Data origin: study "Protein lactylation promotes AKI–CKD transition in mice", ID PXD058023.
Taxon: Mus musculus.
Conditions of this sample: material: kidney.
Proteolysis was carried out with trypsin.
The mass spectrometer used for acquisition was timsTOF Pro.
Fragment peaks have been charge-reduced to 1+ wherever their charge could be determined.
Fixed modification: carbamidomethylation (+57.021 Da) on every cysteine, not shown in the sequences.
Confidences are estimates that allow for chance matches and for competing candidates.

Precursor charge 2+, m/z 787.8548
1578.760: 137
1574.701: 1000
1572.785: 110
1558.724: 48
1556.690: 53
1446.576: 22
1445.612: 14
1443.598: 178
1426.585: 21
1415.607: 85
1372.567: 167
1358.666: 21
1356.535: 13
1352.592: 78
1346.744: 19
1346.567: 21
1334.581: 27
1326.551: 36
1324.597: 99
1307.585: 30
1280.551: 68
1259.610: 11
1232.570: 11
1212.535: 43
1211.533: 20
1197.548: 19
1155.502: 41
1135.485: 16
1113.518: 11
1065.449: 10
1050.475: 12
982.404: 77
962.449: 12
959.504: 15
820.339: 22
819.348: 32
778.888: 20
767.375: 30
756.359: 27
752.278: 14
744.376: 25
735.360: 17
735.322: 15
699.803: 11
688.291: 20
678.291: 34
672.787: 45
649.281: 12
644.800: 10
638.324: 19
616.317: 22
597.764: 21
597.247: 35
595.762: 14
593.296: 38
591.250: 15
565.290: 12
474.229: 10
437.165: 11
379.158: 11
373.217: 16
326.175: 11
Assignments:
819.348 y7
982.404 y8
1324.597 y10
379.158 b3
593.296 b4
756.359 b5
1155.502 b8
1212.535 b9
1372.567 b10
1443.598 b11
1307.585 y10-NH3
597.764 b9-H2O 2+
1426.585 b11-NH3
1415.607 a11
1574.701 p
Rank 1: YSQK[hydroxyisobutyryl]YHDFGCAL, probable, 90%
Modified residues: hydroxyisobutyrylation on K4
Theoretical neutral mass: 1573.6871 Da
Bond coverage: 8 of 11
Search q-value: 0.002
Measured neutral mass: 1573.695 Da
Specificity: one end was not made by the enzyme
Order taken from the database: Y1-S2, H6-F8